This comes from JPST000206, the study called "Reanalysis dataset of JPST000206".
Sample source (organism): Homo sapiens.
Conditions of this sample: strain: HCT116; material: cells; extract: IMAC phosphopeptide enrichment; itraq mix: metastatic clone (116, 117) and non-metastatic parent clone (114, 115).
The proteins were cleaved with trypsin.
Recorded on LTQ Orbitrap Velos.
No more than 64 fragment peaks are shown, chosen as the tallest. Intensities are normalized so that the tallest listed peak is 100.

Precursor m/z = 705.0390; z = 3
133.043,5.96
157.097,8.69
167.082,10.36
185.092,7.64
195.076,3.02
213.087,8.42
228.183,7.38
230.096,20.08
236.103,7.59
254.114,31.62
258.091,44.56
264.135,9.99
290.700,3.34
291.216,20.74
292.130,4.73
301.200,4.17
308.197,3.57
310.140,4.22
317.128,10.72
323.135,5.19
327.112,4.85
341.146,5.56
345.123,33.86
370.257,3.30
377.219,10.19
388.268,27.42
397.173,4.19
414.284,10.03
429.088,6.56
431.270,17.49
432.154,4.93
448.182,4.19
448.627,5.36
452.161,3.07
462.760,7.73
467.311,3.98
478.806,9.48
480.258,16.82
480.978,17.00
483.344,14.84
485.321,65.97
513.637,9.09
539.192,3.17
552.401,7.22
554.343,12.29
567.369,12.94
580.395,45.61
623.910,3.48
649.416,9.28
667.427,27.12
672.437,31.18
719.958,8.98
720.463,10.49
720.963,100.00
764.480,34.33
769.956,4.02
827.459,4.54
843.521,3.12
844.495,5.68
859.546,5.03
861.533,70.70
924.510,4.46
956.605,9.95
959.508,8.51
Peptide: (+42.01)-TSPC(+57.02)SPPLK(+144.10)PPIS(+79.97)PPK(+144.10) (confident, 99%)
Chemical formula: C87[13C]6H154N21[15N]2O28PS; Calculated mass: 2112.0934 Da; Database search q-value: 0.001; Measured neutral mass: 2112.095 Da
Ions assigned:
ion	m/z
y1	291.216
y2	388.268
y3	485.321
y7	959.508
y7++	480.258
y11++	769.956
y2-H2O	370.257
y3-H2O	467.311
y4-H3PO4	554.343
y5-H3PO4	667.427
y6-H3PO4	764.480
y7-H3PO4	861.533
y7-H3PO4++	431.270
y8-H3PO4++	567.369
y9-H3PO4++	623.910
y10-H3PO4++	672.437
y11-H3PO4++	720.963
y13-H3PO4++	844.495
b2-H2O	213.087
b3-H2O	310.140
int(SP-CO)	157.097
int(SP-H2O)	167.082
int(SP)	185.092
int(PC(+57.02)-CO)	230.096
int(PC(+57.02))	258.091
int(PPL)	308.197
int(SPC(+57.02)-H2O)	327.112
int(SPC(+57.02))	345.123
int(SPC(+57.02)S)	432.154
int(PLK(+144.10))	483.344
int(PPLK(+144.10))	580.395
immonium C(cam)	133.043